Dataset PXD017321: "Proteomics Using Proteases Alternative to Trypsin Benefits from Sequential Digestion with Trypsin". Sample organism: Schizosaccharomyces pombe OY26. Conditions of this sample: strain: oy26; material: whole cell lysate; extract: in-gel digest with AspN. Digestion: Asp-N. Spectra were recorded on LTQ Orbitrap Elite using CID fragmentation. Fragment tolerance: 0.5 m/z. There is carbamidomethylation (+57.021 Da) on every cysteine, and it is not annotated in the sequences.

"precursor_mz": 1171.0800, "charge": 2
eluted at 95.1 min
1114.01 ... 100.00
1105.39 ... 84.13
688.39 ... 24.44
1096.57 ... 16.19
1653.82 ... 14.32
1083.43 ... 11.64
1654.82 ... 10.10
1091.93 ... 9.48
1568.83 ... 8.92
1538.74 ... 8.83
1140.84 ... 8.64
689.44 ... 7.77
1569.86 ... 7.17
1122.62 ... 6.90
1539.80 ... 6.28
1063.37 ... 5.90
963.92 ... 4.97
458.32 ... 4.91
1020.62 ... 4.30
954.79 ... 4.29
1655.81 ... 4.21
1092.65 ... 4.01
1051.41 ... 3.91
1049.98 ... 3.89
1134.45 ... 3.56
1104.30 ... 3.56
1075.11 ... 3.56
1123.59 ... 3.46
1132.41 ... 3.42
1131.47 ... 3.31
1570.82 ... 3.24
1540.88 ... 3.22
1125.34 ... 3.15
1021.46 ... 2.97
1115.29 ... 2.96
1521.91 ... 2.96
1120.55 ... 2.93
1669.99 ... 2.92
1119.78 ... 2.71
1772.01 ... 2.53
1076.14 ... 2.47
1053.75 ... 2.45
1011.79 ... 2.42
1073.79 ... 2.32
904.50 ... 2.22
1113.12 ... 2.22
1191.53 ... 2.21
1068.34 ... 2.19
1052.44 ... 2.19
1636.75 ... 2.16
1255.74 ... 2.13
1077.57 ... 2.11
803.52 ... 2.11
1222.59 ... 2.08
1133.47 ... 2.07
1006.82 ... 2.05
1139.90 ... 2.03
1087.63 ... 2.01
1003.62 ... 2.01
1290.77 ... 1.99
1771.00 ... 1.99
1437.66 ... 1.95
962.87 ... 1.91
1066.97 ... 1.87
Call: DQGNRTTPSYVAFTDTERLIG
Match probability: 0.99
Next best: none found
Modifications: none
Precursor error: +4.6 ppm
Intensity explained: 49%
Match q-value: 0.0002
Matched peaks: 1114.01 is y20^2, 688.39 is y6, 1653.82 is b15, 1654.82 is b15 isotope, 1568.83 is y14, 1538.74 is b14, 689.44 is y6 isotope, 1569.86 is y14 isotope, 1122.62 is y10, 1539.80 is b14 isotope, 458.32 is y4, 1051.41 is y9, 1123.59 is y10 isotope, 1120.55 is b10, 1669.99 is y15, 1772.01 is y16 isotope, 904.50 is y8, 1052.44 is y9 isotope, 1636.75 is b15-17, 803.52 is y7, 1290.77 is b12, 1771.00 is y16, 1437.66 is b13